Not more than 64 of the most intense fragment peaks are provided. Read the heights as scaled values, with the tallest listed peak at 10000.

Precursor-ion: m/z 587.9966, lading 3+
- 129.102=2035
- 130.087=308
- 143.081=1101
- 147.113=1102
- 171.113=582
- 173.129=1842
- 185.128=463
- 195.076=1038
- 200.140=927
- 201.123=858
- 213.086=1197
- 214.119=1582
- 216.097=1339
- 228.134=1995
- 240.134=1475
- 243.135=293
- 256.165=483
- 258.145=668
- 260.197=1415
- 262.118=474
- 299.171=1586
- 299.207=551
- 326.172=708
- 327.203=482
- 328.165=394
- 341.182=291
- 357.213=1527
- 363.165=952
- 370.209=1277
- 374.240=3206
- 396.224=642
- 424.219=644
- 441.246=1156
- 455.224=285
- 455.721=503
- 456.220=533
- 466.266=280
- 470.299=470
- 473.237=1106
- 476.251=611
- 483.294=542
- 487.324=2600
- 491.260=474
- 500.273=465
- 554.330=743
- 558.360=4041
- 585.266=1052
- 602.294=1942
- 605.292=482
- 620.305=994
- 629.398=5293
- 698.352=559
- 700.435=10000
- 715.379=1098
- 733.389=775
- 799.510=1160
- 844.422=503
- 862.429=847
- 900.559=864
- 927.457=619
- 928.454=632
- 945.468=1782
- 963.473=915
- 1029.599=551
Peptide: unassigned

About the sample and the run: Cleavage enzyme: trypsin. Instrument of acquisition: Q Exactive.